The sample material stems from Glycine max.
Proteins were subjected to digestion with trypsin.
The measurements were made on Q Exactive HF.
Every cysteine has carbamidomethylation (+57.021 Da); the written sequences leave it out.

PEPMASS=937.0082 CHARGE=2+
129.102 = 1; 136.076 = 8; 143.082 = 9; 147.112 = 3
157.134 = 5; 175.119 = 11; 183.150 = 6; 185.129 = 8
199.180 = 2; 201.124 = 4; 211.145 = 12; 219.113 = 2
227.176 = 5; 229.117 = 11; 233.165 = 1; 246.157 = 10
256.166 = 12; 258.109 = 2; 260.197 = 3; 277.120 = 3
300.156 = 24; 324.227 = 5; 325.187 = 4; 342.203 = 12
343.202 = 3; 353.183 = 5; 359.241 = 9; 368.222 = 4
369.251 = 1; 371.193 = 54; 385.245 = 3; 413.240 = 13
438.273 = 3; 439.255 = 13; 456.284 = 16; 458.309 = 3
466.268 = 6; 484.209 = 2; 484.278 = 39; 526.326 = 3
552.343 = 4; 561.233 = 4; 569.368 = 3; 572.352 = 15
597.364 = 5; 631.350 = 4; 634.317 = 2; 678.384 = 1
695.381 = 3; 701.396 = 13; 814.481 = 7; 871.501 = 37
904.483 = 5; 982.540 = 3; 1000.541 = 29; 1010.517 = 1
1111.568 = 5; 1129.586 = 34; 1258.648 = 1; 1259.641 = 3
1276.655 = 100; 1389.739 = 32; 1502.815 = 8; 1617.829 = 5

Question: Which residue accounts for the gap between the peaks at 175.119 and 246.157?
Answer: gap=71.038; residue=alanine (A); residue mass=71.037

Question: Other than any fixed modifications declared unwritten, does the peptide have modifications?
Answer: Modifications to report: none.

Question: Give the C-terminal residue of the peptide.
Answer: Residue: arginine (R).

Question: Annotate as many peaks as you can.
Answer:
  175.119 y1
  246.157 y2
  359.241 y3
  458.309 y4
  572.352 y5
  701.396 y6
  814.481 y7
  871.501 y8
  1000.541 y9
  1129.586 y10
  1276.655 y11
  1389.739 y12
  1502.815 y13
  143.082 b2
  256.166 b3
  371.193 b4
  484.278 b5
  597.364 b6
  982.540 y9-H2O
  1111.568 y10-H2O
  1258.648 y11-H2O
  353.183 b4-H2O
  466.268 b5-H2O
  456.284 a5
  569.368 a6
  157.134 internal AL-CO
  185.129 internal AL
  199.180 internal LI-CO
  201.124 internal LD-CO
  227.176 internal LI
  229.117 internal LD
  277.120 internal FE
  300.156 internal ALD
  342.203 internal LDL
  413.240 internal ALDL

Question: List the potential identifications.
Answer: {"AALDLIFEEGLENVIAR": "99%"}

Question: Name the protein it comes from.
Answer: alanine--glyoxylate transaminase (LOC732565, C6TK73), residues 261 to 277 (not unique: other genes encoding it, 5).

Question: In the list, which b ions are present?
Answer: b2, b3, b4, b5 and b6.

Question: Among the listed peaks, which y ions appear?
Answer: y1, y2, y3, y4, y5, y6, y7, y8, y9, y10, y11, y12 and y13.